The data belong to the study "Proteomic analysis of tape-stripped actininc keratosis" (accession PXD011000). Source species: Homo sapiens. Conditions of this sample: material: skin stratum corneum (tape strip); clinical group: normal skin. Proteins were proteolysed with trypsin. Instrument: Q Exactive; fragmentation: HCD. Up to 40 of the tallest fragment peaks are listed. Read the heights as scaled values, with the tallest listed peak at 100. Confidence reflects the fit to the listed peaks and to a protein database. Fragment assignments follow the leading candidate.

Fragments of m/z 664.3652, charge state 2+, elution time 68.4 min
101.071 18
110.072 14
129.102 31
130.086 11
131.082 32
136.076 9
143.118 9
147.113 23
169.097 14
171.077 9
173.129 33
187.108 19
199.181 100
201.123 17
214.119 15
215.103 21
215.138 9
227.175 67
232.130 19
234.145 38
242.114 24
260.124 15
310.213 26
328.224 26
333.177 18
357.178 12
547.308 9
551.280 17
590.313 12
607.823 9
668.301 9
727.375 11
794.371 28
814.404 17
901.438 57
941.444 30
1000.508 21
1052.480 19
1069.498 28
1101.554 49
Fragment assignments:
m/z 147.113: y1 +K
m/z 234.145: y2 +S
m/z 590.313: y5 +NLE
m/z 727.375: y6 +H
m/z 814.404: y7 +S
m/z 901.438: y8 +S
m/z 1000.508: y9 +V
m/z 1101.554: y10 +T
m/z 551.280: y10(2+)
m/z 607.823: y11(2+) +L
m/z 227.175: b2 +LL
m/z 328.224: b3 +T
m/z 129.102: y1-18
m/z 130.086: y1-17
m/z 310.213: b3-18
m/z 199.181: a2
m/z 169.097: internal-VS-18
m/z 173.129: internal-TV-28
m/z 187.108: internal-VS
m/z 201.123: internal-TV
m/z 215.138: internal-LT
m/z 357.178: internal-NLE
m/z 110.072: imm(H)
Top hit: LLTVSSHNLESK - 99%
Mods: none
Monoisotopic mass: 1326.7143 Da
Explained intensity: 67%
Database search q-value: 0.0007
Order not fixed by the main ion series: N8-E10